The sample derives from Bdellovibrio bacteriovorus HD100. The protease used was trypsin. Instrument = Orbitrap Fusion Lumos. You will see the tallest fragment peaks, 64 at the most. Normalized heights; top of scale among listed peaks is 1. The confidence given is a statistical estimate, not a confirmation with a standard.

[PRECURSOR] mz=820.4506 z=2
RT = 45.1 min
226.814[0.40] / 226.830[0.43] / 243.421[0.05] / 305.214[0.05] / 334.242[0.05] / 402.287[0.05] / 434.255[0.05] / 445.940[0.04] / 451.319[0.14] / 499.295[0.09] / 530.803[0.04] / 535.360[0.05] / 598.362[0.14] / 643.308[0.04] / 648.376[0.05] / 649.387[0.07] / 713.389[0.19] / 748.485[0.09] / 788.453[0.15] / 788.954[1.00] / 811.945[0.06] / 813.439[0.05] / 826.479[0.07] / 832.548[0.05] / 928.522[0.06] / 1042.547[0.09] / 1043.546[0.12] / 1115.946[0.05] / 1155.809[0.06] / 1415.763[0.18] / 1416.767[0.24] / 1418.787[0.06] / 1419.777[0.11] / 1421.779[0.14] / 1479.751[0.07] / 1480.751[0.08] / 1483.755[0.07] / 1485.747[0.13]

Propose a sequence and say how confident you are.
(+304.21)-GHVDLTDM(+15.99)K(+304.21) - 0.99

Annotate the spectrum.
451.319 is y1, 499.295 is b2, 598.362 is b3, 713.389 is b4, 826.479 is b5, 1042.547 is b7, 649.387 is y3-CH4SO, 334.242 is a1, 788.453 is parent-CH4SO++, 811.945 is parent-NH3++, 305.214 is intact tag, 1043.546 is b7 iso1